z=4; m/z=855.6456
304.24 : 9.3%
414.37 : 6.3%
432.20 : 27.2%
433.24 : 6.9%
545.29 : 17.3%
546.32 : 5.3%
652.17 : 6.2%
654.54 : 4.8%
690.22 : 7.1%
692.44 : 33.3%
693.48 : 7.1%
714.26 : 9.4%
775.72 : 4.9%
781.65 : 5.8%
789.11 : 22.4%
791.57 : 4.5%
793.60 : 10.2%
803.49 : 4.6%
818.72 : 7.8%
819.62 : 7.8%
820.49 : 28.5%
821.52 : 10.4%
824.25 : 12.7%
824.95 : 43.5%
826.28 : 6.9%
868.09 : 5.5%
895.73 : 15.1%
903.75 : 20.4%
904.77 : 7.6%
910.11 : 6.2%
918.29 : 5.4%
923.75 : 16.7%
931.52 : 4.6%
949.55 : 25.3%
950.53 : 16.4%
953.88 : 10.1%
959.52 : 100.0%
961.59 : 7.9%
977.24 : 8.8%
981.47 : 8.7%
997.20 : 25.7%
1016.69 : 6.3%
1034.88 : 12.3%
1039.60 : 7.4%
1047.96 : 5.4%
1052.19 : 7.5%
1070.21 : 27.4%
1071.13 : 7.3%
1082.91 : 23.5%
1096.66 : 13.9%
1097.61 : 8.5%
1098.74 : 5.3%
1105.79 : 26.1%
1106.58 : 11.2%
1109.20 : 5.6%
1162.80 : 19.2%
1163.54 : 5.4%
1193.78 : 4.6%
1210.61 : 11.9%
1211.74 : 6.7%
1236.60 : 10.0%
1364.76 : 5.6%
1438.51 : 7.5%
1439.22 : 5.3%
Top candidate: [iTRAQ8plex]-FTLDC[Carbamidomethyl]THP[Oxidation]VEDGIM[Oxidation]DAANFEQFLQER (prob. 35%); or [iTRAQ8plex]-FTLDC[Carbamidomethyl]TH[Oxidation]PVEDGIM[Oxidation]DAANFEQFLQER (prob. 30%); or other (prob. 35%)
Same sequence; the site is what is uncertain.
Precursor neutral mass: 3418.553 Da
Fragment annotation, assuming the first: y2 304.24, y3 432.20, y3 isotope 433.24, y4 545.29, y4 isotope 546.32, y5 692.44, y5 isotope 693.48, y20^3 793.60, y6-NH3 803.49, y6 820.49, y6 isotope 821.52, b13^2 903.75, y7-H2O 931.52, y7 949.55, b14^2 977.24, b15^2 1034.88, b16^2 1070.21, y8 1096.66, y8 isotope 1097.61, b17^2 1105.79, b18^2 1162.80, y9 1210.61, y9 isotope 1211.74, b21^2 1364.76

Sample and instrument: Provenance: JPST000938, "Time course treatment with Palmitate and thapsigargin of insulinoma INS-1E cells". The biological source of the sample is Rattus rattus. The sample: material: INS-1E insulinoma cells; strain: INS-1E. The digesting enzyme was trypsin. Instrument: LTQ Orbitrap Velos (fragmentation by CID). Fragment tolerance: 0.5 m/z.